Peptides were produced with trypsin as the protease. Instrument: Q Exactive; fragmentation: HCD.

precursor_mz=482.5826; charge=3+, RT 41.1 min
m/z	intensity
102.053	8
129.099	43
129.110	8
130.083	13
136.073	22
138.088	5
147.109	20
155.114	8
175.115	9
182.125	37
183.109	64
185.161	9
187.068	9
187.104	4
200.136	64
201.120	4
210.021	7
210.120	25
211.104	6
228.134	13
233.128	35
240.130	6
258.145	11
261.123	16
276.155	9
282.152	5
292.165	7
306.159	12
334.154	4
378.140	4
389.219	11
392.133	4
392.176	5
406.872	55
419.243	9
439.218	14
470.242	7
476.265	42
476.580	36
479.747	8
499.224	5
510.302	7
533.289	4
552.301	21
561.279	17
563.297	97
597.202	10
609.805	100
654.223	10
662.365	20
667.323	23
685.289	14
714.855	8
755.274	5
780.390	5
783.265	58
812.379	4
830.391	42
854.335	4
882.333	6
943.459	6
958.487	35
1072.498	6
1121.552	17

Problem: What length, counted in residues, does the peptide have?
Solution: 11 residues long.

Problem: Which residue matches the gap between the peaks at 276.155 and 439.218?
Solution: The step is 163.063; tyrosine (Y) has residue mass 163.063 and matches it.

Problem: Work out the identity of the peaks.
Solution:
m/z 276.155: y2 +EK
m/z 439.218: y3 +Y
m/z 552.301: y4 +L
m/z 667.323: y5 +D
m/z 830.391: y6 +Y
m/z 958.487: y7 +K
m/z 479.747: y7^2
m/z 1121.552: y8 +Y
m/z 561.279: y8^2
m/z 609.805: y9^2 +P
m/z 406.872: y9^3
m/z 228.134: b2 +QV
m/z 258.145: y2-18
m/z 812.379: y6-18
m/z 470.242: b4-18
m/z 476.580: parent-18^3
m/z 389.219: internal PYK
m/z 780.390: internal PYKYDL

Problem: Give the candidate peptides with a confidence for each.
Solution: QVPYKYDLYEK
Posterior probability: 0.99
Other candidates: n/a